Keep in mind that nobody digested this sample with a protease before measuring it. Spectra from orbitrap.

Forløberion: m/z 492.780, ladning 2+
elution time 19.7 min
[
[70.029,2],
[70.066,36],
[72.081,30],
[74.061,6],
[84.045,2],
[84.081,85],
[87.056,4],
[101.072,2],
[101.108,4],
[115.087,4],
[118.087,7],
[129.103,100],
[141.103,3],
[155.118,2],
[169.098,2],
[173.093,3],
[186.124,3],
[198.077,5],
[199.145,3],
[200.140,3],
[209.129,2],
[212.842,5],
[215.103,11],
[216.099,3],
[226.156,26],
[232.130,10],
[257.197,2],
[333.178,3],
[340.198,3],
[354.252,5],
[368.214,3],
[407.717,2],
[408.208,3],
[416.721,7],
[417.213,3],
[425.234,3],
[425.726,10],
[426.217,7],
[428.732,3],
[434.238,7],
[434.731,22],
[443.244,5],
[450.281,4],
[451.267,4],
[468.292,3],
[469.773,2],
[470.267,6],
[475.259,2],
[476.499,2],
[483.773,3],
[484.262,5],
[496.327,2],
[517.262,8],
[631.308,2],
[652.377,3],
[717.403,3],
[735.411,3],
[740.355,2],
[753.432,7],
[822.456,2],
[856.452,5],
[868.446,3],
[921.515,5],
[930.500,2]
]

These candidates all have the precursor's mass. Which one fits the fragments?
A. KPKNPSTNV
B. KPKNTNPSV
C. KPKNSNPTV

The answer is KPKNPSTNV, option A.

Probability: 0.99
Annotation:
84.081: imm(K-NH3)
70.066: imm(P)
72.081: imm(V)
226.156: b2
215.103: y2-NH3
425.726: b8-NH3(2+)
232.130: y2
517.262: y5
434.238: b8(2+)
118.087: y1
753.432: b7
74.061: imm(T)
354.252: b3
484.262: precursor-NH3(2+)
856.452: y8
101.108: a1
87.056: imm(N)
450.281: b4-H2O
451.267: b4-NH3
652.377: b6
425.234: b8-H2O(2+)
368.214: b7-H2O(2+)
340.198: int(PKN)
468.292: b4
333.178: y3
428.732: y8(2+)
735.411: b7-H2O
483.773: precursor-H2O(2+)
631.308: y6
209.129: b2-NH3